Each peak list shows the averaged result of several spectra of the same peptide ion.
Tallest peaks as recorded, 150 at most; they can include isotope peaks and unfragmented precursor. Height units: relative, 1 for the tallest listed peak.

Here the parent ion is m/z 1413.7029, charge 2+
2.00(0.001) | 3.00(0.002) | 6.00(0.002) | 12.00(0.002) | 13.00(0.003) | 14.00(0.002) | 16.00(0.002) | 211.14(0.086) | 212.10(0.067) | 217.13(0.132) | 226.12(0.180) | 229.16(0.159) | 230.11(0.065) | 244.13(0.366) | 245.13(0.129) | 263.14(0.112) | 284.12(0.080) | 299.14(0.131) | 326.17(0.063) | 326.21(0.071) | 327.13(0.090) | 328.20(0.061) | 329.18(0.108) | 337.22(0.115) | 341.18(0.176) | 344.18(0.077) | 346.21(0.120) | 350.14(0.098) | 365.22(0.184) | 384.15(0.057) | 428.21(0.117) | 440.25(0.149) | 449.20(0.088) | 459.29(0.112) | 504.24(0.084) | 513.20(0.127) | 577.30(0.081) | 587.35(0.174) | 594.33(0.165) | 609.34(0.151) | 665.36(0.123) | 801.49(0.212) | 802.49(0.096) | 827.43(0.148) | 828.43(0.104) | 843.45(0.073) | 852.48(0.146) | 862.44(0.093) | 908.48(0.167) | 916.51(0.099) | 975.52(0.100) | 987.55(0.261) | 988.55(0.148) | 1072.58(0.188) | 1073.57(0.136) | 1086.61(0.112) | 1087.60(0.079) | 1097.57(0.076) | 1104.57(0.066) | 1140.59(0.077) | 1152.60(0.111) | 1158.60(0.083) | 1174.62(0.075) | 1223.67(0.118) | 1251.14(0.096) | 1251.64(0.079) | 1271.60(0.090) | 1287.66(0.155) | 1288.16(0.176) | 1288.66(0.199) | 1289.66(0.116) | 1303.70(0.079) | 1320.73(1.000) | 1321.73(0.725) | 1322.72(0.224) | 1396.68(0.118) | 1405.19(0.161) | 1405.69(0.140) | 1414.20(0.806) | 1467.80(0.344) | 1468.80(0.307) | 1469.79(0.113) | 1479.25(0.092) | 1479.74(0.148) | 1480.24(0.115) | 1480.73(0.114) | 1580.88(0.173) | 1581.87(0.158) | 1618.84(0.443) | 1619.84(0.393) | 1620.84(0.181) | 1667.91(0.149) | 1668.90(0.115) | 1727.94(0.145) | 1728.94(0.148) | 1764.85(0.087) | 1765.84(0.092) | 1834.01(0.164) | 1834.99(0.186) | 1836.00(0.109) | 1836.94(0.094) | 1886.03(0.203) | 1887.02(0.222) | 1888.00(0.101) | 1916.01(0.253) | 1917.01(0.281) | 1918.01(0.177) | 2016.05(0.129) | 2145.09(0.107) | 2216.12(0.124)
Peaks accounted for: 346.21 y(3) +QAK, 459.29 y(4) +L, 587.35 y(6) +GA, 801.49 y(8) +TL, 916.51 y(9) +D, 987.55 y(10) +A, 1086.61 y(11) +V, 1223.67 y(12) +H, 1320.73 y(13) +P, 1467.80 y(14) +F, 1580.88 y(15) +L, 1727.94 y(16) +F, 1886.03 y(18) +GT, 327.13 b(2) +YY, 384.15 b(3) +G, 513.20 b(4) +E, 328.20 y(3)-H2O, 329.18 y(3)-NH3, 1303.70 y(13)-NH3, 299.14 a(2), 1405.19 precursor-NH3(2+), 350.14 int(YGE), 449.20 int(YGEV), 802.49 y(8) M+1, 988.55 y(10) M+1, 1087.60 y(11) M+1, 1321.73 y(13) M+1, 1322.72 y(13) M+2, 1405.69 precursor-NH3(2+) M+1, 1468.80 y(14) M+1, 1469.79 y(14) M+2, 1581.87 y(15) M+1, 1728.94 y(16) M+1, 1887.02 y(18) M+1, 1888.00 y(18) M+2
Likeliest peptide: YYGEVAEEGTFLFPHVADTLGALQAK [high]
PTMs: none
Elemental formula: C131H192N30O40
Calculated mass: 2825.3912 Da
Explained intensity: 40%
Cleavages seen: 16 of 25
From protein: Phosphoglycolate phosphatase (gph, P32662)
Taxon: Escherichia coli

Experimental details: This one is from Escherichia coli. The peptide ions were fragmented by HCD.